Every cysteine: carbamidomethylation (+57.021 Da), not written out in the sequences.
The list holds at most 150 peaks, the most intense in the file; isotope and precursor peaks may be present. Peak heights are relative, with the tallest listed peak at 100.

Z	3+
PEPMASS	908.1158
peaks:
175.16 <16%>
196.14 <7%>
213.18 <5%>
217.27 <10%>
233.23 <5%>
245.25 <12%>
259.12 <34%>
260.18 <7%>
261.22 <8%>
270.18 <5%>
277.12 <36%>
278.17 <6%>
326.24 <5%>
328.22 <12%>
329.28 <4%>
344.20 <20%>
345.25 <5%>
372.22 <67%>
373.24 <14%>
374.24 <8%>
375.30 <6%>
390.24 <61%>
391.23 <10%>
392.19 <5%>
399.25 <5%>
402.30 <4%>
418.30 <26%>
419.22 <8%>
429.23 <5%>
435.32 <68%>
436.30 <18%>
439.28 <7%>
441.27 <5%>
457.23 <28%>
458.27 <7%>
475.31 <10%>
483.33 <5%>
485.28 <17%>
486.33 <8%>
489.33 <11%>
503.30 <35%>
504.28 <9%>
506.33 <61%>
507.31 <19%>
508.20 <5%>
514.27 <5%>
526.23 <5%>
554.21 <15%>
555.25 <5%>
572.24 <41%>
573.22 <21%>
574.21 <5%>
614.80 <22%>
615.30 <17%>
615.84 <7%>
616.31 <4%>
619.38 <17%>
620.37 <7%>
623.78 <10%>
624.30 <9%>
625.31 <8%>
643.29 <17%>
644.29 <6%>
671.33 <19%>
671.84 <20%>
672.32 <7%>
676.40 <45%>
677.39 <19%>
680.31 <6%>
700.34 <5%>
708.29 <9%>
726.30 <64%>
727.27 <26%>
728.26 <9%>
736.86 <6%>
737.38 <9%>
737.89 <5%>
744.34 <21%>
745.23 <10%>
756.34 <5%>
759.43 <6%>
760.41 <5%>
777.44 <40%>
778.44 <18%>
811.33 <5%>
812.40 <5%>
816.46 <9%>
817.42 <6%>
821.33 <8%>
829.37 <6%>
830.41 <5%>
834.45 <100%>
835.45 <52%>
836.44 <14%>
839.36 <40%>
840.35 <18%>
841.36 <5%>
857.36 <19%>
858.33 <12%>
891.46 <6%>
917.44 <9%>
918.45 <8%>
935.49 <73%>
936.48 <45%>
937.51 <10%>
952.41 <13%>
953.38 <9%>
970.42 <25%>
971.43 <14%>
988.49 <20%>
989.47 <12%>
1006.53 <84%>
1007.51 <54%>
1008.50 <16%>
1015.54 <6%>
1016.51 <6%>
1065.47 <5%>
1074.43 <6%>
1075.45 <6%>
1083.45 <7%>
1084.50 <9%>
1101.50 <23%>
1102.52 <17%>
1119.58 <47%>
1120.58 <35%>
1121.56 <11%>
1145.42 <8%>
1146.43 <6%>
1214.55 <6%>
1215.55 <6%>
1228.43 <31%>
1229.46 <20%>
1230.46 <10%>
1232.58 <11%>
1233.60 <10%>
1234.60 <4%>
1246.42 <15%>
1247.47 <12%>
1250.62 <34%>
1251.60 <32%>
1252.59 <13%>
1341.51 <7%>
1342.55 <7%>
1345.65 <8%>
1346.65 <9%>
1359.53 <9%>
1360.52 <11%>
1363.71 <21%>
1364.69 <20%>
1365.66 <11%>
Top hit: EM(+15.99)LLPDDEDATIIMIATGTGIAPYR
Chance of being right: 0.99
Monoisotopic mass: 2721.3241 Da
Mass error: +0.5 ppm
Matched intensity: 51%
Bonds covered: 17 of 24
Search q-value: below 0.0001
Residues whose order the peaks leave open: E1-M2, P5-D9, T11-I12, P23-Y24
Ions assigned: 175.16 is y1+ | 259.12 is b2-H2O+ | 277.12 is b2+ | 372.22 is b3-H2O+ | 373.24 is b3-H2O+ isotope | 390.24 is b3+ | 391.23 is b3+ isotope | 435.32 is y3+ | 436.30 is y3+ isotope | 475.31 is a4+ | 485.28 is b4-H2O+ | 503.30 is b4+ | 504.28 is b4+ isotope | 506.33 is y4+ | 507.31 is y4+ isotope | 619.38 is y5+ | 620.37 is y5+ isotope | 671.33 is b12-H2O++ | 676.40 is y6+ | 677.39 is y6+ isotope | 680.31 is b12++ | 736.86 is b13++ | 759.43 is y7-H2O+ | 777.44 is y7+ | 778.44 is y7+ isotope | 834.45 is y8+ | 835.45 is y8+ isotope | 935.49 is y9+ | 936.48 is y9+ isotope | 1006.53 is y10+ | 1007.51 is y10+ isotope | 1074.43 is b9+ | 1119.58 is y11+ | 1120.58 is y11+ isotope | 1145.42 is b10+ | 1146.43 is b10+ isotope | 1250.62 is y12+ | 1251.60 is y12+ isotope | 1359.53 is b12+ | 1363.71 is y13+ | 1364.69 is y13+ isotope

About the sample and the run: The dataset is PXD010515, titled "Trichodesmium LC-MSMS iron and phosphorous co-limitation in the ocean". Derived from Trichodesmium erythraeum IMS101. Sample details: strain: IMS101. Digestion of the proteins employed trypsin. Note that the instrument was Orbitrap Fusion. Expect fragment mass errors of up to 0.5 m/z.